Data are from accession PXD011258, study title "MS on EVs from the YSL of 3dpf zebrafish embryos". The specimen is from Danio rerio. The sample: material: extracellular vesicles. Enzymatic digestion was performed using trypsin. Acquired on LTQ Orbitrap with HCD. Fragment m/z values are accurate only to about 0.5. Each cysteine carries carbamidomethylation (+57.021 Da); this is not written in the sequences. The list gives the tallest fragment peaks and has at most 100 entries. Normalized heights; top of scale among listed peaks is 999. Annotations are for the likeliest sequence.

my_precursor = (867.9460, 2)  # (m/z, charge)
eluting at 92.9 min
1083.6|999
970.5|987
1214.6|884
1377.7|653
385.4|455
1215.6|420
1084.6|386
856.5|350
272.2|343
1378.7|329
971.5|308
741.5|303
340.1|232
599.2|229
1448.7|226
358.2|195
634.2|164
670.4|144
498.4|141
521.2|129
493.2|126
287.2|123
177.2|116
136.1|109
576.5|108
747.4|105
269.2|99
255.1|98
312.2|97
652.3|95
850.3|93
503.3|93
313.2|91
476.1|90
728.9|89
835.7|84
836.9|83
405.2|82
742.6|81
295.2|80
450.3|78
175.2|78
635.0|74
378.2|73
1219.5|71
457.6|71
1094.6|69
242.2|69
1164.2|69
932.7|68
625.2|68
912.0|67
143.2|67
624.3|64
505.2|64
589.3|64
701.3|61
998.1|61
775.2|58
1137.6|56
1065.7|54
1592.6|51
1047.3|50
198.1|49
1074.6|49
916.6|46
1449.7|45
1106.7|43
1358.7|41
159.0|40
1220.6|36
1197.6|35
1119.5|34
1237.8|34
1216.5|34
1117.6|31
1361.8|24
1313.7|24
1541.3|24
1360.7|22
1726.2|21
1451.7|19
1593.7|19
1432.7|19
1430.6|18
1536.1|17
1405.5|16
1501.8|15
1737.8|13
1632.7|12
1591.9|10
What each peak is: y1 at 175.2, y2 at 272.2, y3 at 385.4, y4 at 498.4, y6 at 670.4, y7 at 741.5, y8 at 856.5, y9 at 970.5, y10 at 1083.6, y11 at 1214.6, y12 at 1377.7, y13 at 1448.7, b2 at 143.2, b4 at 287.2, b5 at 358.2, b6 at 521.2, b7 at 652.3, b13 at 1237.8, y2-NH3 at 255.1, y10-H2O at 1065.7, y11-NH3 at 1197.6, y12-NH3 at 1360.7, b4-H2O at 269.2, b5-H2O at 340.1, b6-H2O at 503.3, b7-H2O at 634.2, b8-H2O at 747.4, b11-H2O at 1047.3, b12-NH3 at 1119.5, b13-H2O at 1219.5, a6 at 493.2, a7 at 624.3, imm. Y at 136.1, b7-H2O+i at 635.0, y7+i at 742.6, y9+i at 971.5, y10+i at 1084.6, y11+i at 1215.6, y12+i at 1378.7, y13+i at 1449.7
Assignment: AAGSAYMINDAATILPR
Match probability: 0.99
Modified residues: none
Error: +0.2 ppm
Share of listed intensity explained: 76%
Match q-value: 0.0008
Observed mass: 1733.877 Da
Specificity: one end was not made by the enzyme
Order taken from the database: G3-S4, A12-T13